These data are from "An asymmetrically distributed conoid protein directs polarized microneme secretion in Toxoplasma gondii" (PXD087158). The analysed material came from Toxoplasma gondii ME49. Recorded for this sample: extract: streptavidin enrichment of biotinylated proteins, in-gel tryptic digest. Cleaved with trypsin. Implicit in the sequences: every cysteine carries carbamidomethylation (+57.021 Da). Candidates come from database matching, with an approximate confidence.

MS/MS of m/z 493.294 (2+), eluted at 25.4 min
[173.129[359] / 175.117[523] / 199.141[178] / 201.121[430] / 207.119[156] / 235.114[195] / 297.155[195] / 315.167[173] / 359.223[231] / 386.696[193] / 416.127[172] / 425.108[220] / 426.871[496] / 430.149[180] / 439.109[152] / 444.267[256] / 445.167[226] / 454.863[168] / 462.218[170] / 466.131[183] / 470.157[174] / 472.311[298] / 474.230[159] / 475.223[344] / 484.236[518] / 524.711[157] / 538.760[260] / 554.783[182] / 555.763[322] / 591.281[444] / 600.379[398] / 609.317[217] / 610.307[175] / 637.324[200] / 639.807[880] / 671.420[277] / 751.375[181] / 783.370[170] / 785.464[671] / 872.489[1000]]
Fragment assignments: {"a(2)": 173.129, "y(1)": 175.117, "b(2)": 201.121, "b(3)-H2O": 297.155, "b(3)": 315.167, "y(5)": 600.379, "b(6)-NH3": 610.307, "y(6)": 671.420, "y(7)": 785.464, "y(8)": 872.489}
Proposed peptide: ISNAQIAIR
Conf.: confident, 99%
Mods: none
Elemental formula: C42H76N14O13
Intensity explained: 35%
Neutral mass: 984.573 Da
Order not fixed by the main ion series: Q5-I8